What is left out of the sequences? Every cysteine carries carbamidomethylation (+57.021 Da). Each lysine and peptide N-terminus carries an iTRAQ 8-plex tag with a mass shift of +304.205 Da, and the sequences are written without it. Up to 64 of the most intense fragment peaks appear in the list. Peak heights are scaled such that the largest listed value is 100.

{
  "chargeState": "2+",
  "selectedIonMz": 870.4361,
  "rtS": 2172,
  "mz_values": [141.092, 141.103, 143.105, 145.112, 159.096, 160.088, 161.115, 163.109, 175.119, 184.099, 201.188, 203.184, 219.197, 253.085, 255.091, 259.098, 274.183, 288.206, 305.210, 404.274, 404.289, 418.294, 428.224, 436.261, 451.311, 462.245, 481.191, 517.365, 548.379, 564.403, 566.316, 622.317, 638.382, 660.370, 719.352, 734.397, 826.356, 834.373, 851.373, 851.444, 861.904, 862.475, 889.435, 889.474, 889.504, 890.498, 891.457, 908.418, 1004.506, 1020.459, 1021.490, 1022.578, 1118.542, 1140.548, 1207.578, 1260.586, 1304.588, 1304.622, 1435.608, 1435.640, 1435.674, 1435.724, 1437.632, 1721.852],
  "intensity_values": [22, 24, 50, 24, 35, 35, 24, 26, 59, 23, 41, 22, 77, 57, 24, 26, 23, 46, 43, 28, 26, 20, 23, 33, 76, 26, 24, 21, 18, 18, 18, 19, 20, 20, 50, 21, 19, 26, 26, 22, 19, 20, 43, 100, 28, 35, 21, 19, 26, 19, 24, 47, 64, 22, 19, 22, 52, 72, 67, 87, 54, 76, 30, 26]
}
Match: MGENDGIWAWTR
Match confidence: almost certain, 99%
Could also be: none
Elemental formula: C70[13C]7H114N21[15N]O22S; Calculated mass: 1738.8404 Da; Precursor mass error: +9.9 ppm; Precursor neutral mass: 1738.858 Da; Residues whose order the peaks leave open: G2-E3, W10-T11
Assigned peaks: 175.12 y1, 462.25 y3, 719.35 y5, 889.47 y7, 1004.51 y8, 1118.54 y9, 1304.59 y11, 436.26 b1, 622.32 b3, 851.37 b5, 908.42 b6, 1021.49 b7, 1207.58 b8, 834.37 b5-NH3, 1260.59 b9-H2O, 861.90 precursor-NH3²⁺

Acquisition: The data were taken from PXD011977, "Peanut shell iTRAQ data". This sample is of Arachis hypogaea origin. Conditions of this sample: run type: fraction series; material: shell; extract: high-pH reversed-phase peptide fraction; itraq channels: mixed treatment conditions. Peptides were generated by digestion with trypsin. Data acquired on TripleTOF 5600.